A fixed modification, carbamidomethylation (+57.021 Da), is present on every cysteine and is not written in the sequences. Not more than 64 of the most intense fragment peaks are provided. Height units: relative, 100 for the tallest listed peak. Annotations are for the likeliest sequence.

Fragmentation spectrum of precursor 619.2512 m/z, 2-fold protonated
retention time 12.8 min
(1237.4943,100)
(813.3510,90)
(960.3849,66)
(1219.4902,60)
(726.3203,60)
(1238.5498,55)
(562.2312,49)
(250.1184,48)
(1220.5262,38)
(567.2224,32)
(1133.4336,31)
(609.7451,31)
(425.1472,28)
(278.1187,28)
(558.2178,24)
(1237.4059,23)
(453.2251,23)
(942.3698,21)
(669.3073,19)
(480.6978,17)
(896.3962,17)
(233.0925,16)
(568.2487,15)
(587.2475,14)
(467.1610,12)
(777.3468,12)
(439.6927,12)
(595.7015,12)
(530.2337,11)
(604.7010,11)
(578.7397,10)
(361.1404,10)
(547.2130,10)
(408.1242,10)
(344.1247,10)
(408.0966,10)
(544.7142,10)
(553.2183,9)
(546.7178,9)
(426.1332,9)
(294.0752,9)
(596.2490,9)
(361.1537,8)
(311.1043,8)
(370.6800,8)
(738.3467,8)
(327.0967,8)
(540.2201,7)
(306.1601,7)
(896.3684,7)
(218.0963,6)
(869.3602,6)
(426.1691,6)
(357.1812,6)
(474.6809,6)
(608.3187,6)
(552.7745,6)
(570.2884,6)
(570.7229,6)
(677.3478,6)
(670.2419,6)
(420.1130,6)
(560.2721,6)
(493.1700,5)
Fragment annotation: [(250.1184, "a2"), (278.1187, "b2"), (306.1601, "y2"), (311.1043, "int(YM(+15.99))"), (408.1242, "b3-NH3"), (425.1472, "b3"), (453.2251, "y3"), (480.6978, "y8^2"), (553.2183, "y9-H2O^2"), (562.2312, "y9^2"), (568.2487, "y4"), (587.2475, "precursor-CH4SO^2"), (669.3073, "y5"), (670.2419, "b6"), (726.3203, "y6"), (813.3510, "y7"), (942.3698, "y8-H2O"), (960.3849, "y8"), (1237.4943, "precursor")]
Candidate peptides:
  NYM(+15.99)SGTDFMR | very high
PTMs: oxidation on M3
Theoretical neutral mass: 1236.4903 Da
Precursor mass error: -2.0 ppm
Matched intensity: 50%
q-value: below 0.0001
Source protein: oligopeptidase A (Amuc_2167, B2UPU6)
Residues: 560-569
Taxon: Akkermansia muciniphila
Order not shown by the fragments: M9-R10

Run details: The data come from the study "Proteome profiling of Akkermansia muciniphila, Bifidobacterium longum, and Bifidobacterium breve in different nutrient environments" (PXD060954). Taxonomy: Akkermansia muciniphila ATCC BAA-835. The study asks how glycans shape growth and protein expression of Akkermansia muciniphila, Bifidobacterium breve and Bifidobacterium longum in monoculture and pairwise co-culture. Cultures were grown anaerobically for 24 h in BHI base medium alone or with glucose + N-acetylglucosamine, mucin or arabinoxylan, with three biological replicates each, and analysed by label-free proteomics. Experimental condition: strain: ATCC BAA-835; treatment: monoculture; medium: BHI base medium; material: cell pellet; time: 24 h. Proteolytic enzyme: trypsin. Spectra were acquired on timsTOF Pro.